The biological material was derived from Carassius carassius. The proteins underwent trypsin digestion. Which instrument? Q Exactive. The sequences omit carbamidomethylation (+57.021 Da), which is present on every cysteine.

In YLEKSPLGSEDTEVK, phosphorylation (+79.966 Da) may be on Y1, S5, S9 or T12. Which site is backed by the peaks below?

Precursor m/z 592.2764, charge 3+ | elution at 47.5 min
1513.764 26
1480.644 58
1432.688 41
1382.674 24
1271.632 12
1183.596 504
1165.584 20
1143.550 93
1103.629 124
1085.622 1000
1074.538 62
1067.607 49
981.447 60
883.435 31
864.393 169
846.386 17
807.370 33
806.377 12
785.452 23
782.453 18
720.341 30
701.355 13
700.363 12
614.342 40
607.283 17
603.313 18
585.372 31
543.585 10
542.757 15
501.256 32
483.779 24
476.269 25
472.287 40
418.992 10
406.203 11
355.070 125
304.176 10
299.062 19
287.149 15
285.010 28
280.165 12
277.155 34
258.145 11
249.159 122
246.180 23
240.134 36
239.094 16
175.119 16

Putting the modification on S5 matches b2 at 277.155, b3 at 406.203 and y14^2 at 806.377; putting it on Y1 does not. The evidence from y7 at 807.370, y8 at 864.393 and y10 at 1074.538 fits S5 and not S9. Looking at y7 at 807.370, y8 at 864.393 and y10 at 1074.538, the match is with S5, not with T12. S5 is the site: YLEKS[Phospho]PLGSEDTEVK.

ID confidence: firm, 99%
Identified fragments: {"y8": 864.393, "a2": 249.159, "y11-H3PO4": 1143.550, "y10": 1074.538, "y13-H2O": 1480.644, "LGS-H2O internal": 240.134, "b2": 277.155, "y7": 807.370, "y6": 720.341, "y14-H3PO4": 1513.764, "y4": 476.269, "y2": 246.180, "b5-H3PO4": 603.313, "y8-H2O": 846.386, "y5-H2O^2": 287.149, "y12-H3PO4": 1271.632, "b6-H3PO4": 700.363, "y14^2": 806.377, "LGS internal": 258.145, "b3": 406.203}